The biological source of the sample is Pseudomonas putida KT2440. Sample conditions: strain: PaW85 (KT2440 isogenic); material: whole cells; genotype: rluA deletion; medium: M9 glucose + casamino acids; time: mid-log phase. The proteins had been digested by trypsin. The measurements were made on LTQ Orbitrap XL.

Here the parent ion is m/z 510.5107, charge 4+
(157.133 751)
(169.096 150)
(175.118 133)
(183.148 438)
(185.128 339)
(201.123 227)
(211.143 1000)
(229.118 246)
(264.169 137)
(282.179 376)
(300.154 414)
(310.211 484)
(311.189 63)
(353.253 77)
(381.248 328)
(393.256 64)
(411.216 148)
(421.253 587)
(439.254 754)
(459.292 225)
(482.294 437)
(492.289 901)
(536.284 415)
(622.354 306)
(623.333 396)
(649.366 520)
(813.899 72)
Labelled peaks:
175.12,y1 +R
421.25,y3 +FV
492.29,y4 +A
623.33,y5 +M
813.90,y15 2+
185.13,b2 +AI
157.13,a2
Possible sequences:
* AILDGSGDREISTTMAFVR (0.90)
Modified residues: none
Elemental formula: C86H143N25O30S
Calculated mass: 2038.0153 Da
Mass error: -0.8 ppm
Intensity explained: 32%
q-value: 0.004
Protein match: Pyruvate dehydrogenase E1 component (aceE, Q88QZ5)
Organism: Pseudomonas putida
Neutral mass: 2038.014 Da
Another precursor seems to contribute: DLVHAIPYYAIQK/3 at m/z 510.95, with b2 229.12, y4 459.29, b5 536.28, y5 622.35, b6 649.37